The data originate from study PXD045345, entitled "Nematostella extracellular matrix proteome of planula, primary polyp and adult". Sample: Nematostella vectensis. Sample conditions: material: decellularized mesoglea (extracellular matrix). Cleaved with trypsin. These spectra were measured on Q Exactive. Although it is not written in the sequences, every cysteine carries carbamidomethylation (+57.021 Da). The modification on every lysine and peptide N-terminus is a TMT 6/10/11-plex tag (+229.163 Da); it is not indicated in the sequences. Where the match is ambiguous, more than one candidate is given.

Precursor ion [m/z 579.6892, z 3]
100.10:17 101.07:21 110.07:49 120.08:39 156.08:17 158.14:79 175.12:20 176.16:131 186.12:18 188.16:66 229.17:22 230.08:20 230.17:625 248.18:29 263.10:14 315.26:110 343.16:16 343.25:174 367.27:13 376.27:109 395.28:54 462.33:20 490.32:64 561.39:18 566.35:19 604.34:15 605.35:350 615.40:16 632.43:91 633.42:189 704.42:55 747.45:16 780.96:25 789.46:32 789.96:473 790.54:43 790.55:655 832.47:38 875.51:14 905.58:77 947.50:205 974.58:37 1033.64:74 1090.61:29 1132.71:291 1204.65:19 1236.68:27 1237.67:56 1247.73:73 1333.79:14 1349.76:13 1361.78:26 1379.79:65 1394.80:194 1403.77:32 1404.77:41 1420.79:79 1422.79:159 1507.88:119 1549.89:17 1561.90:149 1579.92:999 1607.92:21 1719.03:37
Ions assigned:
- 376.27: y1
- 367.27: y2^2
- 790.55: y3
- 905.58: y4
- 1033.64: y5
- 1132.71: y6
- 1247.73: y7
- 1394.80: y8
- 343.25: b1
- 490.32: b2
- 605.35: b3
- 704.42: b4
- 832.47: b5
- 947.50: b6
- 1361.78: b8
- 315.26: a1
- 462.33: a2
- 1333.79: a8
- 343.16: internal DVQ
- 101.07: immonium Q
- 120.08: immonium F
- 230.17: intact tag
Best hit: LFDVQDGKK
Certainty: almost certain
Modified residues: only the fixed ones; Formula: C71[13C]12H136N15[15N]3O21; Theoretical neutral mass: 1736.0441 Da; Share of listed intensity explained: 49%; Bond coverage: 8 of 8; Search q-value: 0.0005; From protein: Complement component C3 (NvC3-1, B9X079); Protein positions: 967-975; Protein's organism: Nematostella vectensis; Precursor neutral mass: 1736.046 Da; Order not fixed by the main ion series: none